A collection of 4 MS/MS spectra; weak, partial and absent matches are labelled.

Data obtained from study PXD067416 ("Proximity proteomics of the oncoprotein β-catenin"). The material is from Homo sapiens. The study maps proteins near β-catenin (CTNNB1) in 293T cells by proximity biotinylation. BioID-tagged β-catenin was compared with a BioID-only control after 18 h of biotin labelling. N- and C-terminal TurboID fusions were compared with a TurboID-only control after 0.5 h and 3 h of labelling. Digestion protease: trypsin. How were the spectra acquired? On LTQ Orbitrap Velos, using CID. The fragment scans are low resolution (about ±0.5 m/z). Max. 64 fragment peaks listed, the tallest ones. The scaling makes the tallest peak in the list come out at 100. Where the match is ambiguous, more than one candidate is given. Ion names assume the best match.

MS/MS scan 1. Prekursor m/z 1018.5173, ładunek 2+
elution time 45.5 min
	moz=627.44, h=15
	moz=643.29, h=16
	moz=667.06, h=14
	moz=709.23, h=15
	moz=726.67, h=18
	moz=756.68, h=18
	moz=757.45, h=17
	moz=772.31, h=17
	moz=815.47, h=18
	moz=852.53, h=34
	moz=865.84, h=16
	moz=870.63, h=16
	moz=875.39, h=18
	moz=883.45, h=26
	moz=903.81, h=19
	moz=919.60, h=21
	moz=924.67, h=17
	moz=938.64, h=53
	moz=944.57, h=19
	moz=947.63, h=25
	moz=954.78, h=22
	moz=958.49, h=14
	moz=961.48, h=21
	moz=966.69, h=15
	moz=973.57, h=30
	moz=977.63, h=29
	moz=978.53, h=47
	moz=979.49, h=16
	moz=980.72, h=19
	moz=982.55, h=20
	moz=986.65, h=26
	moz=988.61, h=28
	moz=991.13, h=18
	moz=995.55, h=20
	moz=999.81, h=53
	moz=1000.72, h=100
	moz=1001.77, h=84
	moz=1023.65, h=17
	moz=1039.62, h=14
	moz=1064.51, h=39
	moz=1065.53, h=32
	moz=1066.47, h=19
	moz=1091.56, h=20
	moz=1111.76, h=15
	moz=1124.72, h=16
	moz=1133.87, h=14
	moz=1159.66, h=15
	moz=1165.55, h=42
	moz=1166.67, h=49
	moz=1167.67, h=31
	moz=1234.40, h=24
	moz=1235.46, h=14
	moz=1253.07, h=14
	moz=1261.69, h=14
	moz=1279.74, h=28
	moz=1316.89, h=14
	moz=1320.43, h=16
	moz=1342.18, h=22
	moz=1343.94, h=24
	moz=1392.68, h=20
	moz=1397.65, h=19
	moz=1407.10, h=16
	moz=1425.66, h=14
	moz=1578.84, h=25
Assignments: y5-NH3 (627.44); y8 (973.57); b14-H2O (1261.69); b14 (1279.74); b15 (1392.68)
Call: LAFSALGGGECGESLAELRR
P(correct): 65%
Alternatives: another sequence or form 35%

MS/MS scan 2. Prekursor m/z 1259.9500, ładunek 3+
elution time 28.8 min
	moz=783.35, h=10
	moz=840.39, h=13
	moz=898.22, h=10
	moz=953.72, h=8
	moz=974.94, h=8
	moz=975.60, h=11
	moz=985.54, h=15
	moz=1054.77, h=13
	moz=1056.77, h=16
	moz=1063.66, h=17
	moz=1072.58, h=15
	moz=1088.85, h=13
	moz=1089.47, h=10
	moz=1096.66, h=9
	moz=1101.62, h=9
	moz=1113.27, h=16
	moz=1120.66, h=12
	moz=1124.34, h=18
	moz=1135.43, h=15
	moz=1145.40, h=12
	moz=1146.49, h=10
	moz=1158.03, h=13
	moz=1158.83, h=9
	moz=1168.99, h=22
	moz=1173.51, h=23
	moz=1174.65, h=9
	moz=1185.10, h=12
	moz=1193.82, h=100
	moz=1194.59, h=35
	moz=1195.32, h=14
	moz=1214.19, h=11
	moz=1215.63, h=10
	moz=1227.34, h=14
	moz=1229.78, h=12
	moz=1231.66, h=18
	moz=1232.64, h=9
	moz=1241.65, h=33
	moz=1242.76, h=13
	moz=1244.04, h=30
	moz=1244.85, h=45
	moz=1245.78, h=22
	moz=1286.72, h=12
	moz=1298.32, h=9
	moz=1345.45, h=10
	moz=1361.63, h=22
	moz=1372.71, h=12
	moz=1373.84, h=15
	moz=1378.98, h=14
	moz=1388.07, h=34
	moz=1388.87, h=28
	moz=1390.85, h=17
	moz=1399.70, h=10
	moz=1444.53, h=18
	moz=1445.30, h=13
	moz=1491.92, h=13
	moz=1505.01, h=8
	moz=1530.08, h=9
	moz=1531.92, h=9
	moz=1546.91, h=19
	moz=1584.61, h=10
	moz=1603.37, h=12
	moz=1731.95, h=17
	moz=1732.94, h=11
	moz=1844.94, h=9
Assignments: b10 or y21 2+ (1089.47); y10 (1173.51); y10 isotope (1174.65); y24 2+ (1244.85); b13-H2O (1372.71); b13 (1390.85)
Call: VDDEILGFISEATPLGGIQAASTESCNQQLDLALCR
P(correct): 90%
Alternatives: -
Source protein: Lamina-associated polypeptide 2, isoform alpha (TMPO, P42166)

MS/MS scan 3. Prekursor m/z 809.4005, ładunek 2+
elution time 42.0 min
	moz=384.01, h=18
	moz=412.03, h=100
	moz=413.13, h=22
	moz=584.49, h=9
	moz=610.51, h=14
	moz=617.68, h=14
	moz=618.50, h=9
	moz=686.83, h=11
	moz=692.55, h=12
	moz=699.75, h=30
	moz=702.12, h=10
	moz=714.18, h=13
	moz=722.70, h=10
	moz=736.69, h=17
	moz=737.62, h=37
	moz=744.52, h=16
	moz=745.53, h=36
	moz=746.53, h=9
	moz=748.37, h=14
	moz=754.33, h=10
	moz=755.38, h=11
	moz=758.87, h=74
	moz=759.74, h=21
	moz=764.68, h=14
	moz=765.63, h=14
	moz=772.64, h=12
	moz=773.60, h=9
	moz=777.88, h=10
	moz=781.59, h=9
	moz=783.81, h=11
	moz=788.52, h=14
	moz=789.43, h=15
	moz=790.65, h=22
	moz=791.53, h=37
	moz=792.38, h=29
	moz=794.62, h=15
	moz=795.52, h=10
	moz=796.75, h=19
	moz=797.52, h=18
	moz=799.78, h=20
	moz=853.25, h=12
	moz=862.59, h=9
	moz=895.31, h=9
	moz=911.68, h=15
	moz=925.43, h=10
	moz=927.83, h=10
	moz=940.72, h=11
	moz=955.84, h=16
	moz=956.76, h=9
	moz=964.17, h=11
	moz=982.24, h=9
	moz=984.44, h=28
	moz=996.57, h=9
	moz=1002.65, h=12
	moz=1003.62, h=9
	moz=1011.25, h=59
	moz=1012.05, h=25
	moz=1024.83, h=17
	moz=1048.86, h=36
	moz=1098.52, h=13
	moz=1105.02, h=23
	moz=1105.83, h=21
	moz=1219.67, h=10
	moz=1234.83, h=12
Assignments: b6 (584.49); y10 2+ (617.68); b9 (955.84); b9 isotope (956.76)
Call: ASLLQAIEECQQER
P(correct): 70%
Alternatives: another sequence or form 30%

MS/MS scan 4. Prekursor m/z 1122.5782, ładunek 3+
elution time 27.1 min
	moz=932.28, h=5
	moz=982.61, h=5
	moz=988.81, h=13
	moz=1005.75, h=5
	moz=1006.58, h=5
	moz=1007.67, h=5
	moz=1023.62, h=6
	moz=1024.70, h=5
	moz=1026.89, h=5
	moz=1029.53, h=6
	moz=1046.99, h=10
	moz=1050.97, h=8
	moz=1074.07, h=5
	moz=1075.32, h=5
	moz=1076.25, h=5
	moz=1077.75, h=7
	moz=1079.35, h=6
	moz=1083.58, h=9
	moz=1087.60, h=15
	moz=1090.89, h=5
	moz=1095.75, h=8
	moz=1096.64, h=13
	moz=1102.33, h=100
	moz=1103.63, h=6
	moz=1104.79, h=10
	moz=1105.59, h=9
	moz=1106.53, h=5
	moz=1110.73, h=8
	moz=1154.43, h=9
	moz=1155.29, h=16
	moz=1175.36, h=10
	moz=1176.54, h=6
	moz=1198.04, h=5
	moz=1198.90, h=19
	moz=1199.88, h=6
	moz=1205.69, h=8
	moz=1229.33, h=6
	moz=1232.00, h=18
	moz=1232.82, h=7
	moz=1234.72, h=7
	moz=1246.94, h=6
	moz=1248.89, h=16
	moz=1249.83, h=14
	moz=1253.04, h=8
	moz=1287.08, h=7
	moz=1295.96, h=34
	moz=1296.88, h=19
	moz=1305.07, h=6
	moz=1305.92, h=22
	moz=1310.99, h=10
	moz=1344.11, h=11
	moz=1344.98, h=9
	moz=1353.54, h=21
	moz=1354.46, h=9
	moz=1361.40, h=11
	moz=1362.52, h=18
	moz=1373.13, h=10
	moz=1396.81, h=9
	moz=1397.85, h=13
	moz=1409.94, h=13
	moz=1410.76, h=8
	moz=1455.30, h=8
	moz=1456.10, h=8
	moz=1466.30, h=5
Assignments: b19 2+ or y20 2+ (1095.75); b10 or y11 (1175.36); y24 2+ (1344.11)
Call: CLEYLGYLGYSILTEQESQASAVTVTRDKK
P(correct): 45%
Alternatives: LVTEM[+15.9949]GTYATQSALSSSRPTKKEEDRPPLR as its M+1 isotope 10%; another sequence or form 45%
Different peptides fit this precursor.